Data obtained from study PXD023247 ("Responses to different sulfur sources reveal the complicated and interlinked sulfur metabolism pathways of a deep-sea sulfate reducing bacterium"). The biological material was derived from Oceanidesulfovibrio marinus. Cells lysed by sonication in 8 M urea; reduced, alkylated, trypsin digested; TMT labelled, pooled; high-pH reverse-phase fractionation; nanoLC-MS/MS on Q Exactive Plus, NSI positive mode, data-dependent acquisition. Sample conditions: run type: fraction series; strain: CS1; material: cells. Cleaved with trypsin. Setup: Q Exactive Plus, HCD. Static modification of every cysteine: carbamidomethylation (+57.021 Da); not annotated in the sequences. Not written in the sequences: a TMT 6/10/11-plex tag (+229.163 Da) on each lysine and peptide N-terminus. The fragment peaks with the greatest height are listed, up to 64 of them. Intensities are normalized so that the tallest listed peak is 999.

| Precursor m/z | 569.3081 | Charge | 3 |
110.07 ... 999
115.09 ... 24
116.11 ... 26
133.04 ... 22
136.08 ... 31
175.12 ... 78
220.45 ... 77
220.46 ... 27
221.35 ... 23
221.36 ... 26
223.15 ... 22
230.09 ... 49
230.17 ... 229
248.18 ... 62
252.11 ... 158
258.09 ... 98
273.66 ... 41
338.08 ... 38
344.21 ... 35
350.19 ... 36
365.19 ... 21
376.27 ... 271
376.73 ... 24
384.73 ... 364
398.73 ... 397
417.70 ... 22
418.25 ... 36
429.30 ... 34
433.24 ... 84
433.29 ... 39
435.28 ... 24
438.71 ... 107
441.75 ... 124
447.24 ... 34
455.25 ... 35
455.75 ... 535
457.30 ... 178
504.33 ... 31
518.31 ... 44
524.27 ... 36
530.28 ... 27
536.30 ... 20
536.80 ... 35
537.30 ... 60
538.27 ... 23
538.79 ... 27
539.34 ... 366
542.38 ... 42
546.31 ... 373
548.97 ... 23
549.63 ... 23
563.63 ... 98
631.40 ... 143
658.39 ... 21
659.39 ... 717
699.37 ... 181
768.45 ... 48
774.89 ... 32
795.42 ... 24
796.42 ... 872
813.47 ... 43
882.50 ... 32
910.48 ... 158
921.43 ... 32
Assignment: STQLHNPCYK
Probability correct: 99%
Other contenders: none found
Modified residues: only the fixed ones | Molecular formula: C69[13C]8H122N18[15N]2O21S | Monoisotopic mass: 1704.9023 Da | Precursor error: +0.1 ppm | Share of listed intensity explained: 72% | Bonds covered: 8 of 9 | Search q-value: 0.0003
Peak annotations: 110.07 -> Imm-H, 133.04 -> Imm-C(cam), 136.08 -> Imm-Y, 230.09 -> int(PC-CO), 230.17 -> whole tag, 252.11 -> int(HN), 258.09 -> int(PC), 350.19 -> y3++, 365.19 -> int(LHN), 376.27 -> y1, 398.73 -> b5++, 418.25 -> b2, 447.24 -> b6-NH3++, 455.75 -> b6++, 518.31 -> a3, 524.27 -> y6++, 539.34 -> y2, 546.31 -> b3, 563.63 -> precursor-NH3+++, 631.40 -> a4, 659.39 -> b4, 699.37 -> y3, 796.42 -> y4